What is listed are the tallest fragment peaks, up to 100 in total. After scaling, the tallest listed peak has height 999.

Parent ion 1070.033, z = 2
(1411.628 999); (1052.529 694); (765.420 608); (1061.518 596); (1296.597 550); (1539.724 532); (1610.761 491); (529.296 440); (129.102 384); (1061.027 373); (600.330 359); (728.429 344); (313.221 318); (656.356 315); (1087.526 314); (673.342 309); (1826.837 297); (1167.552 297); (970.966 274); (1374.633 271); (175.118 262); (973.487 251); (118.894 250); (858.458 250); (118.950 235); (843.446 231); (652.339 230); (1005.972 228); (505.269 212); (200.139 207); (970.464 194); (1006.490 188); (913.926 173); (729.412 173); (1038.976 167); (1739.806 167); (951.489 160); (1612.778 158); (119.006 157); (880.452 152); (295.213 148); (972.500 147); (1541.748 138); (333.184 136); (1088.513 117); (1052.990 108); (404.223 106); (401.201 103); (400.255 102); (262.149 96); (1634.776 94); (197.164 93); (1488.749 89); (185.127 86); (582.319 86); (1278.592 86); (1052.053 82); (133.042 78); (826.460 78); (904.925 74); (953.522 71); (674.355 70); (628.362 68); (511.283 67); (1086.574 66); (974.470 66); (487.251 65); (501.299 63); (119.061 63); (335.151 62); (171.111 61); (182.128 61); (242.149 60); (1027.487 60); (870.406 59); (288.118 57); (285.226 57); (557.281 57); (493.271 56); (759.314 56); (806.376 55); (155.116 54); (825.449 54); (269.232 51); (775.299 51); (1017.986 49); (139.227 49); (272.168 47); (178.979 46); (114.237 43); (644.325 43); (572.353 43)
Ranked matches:
1. KAISEAKDEDTADIFTAASR | 0.99
Modifications: none
Elemental formula: C90H147N25O35
Calculated mass: 2138.0491 Da
Share of listed intensity explained: 70%
Backbone bonds with an ion: 19 of 19
Observed mass: 2138.051 Da
Residues whose order the peaks leave open: none
Fragment matches: y1 = 175.118, b2-H2O = 182.128, int(AI) = 185.127, b2 = 200.139, y2 = 262.149, a3 = 285.226, int(SEA) = 288.118, b3-H2O = 295.213, b3 = 313.221, y3 = 333.184, b4 = 400.255, int(AISE) = 401.201, y4 = 404.223, a5 = 501.299, y5 = 505.269, b5-H2O = 511.283, b5 = 529.296, b6-H2O = 582.319, b6 = 600.330, y6 = 652.339, b7 = 728.429, y7 = 765.420, b8-H2O = 825.449, b8 = 843.446, y16 2+ = 870.406, y8 = 880.452, y17-H2O 2+ = 904.925, y17 2+ = 913.926, y9 = 951.489, y18 2+ = 970.464, y18 2+ isotope = 970.966, b9 = 972.500, b19-NH3 2+ = 974.470, y19 2+ = 1005.972, y10 = 1052.529, parent-H2O 2+ = 1061.027, parent-NH3 2+ = 1061.518, b10 = 1087.526, y11 = 1167.552, y12-H2O = 1278.592, y12 = 1296.597, b13 = 1374.633, y13 = 1411.628, y14 = 1539.724, y15 = 1610.761, b15 = 1634.776, y16 = 1739.806, y17 = 1826.837

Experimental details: Experimental condition: organism: human gut metagenome; material: feces (ex vivo cultured gut microbiota). Digestion protease: trypsin. Spectra from Orbitrap Exploris 480, fragmentation method HCD.